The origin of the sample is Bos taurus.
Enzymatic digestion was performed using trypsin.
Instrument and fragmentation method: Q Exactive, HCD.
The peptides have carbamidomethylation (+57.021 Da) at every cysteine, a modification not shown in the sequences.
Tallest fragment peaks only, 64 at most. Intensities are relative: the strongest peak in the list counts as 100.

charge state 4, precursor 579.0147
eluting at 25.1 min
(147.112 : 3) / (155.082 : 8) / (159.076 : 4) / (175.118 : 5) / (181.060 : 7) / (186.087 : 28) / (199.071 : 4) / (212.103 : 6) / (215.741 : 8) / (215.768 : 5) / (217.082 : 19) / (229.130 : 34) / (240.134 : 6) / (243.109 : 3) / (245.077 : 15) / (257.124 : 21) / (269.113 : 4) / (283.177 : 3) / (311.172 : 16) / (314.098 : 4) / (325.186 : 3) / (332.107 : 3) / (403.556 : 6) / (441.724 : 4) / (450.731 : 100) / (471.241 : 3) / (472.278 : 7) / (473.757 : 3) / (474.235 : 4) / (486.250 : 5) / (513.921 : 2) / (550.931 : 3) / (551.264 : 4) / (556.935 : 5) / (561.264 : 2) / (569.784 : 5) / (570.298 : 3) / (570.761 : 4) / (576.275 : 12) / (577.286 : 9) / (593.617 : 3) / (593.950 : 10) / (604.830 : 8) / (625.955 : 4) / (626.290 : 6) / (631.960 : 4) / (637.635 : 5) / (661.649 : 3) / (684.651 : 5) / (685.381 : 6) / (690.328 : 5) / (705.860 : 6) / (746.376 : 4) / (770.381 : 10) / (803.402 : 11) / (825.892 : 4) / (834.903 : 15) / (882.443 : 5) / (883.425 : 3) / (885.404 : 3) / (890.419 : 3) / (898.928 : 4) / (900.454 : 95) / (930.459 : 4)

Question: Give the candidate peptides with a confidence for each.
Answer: DESANQEESDARVPAHSESVR (0.99)

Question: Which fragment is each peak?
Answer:
217.082  a2
245.077  b2
834.903  y15^2
770.381  y14^2
577.286  y5
604.830  y11^2
705.860  y13^2
403.556  y11^3
637.635  y17^3
175.118  y1
882.443  y8
690.328  y19^3
556.935  y15^3
314.098  b3-H2O
441.724  y8^2
898.928  y16^2
825.892  y15-H2O^2
890.419  y16-NH3^2
332.107  b3
513.921  y14^3

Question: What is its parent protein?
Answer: Vasodilator-stimulated phosphoprotein (VASP, Q2TA49), residues 290 to 310.

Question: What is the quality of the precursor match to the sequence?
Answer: The theoretical m/z is 579.0139, which gives an error of +1.4 ppm.

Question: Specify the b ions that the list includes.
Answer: b2 and b3.

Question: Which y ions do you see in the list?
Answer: y1, y5, y8, y11, y13, y14, y15, y16, y17 and y19.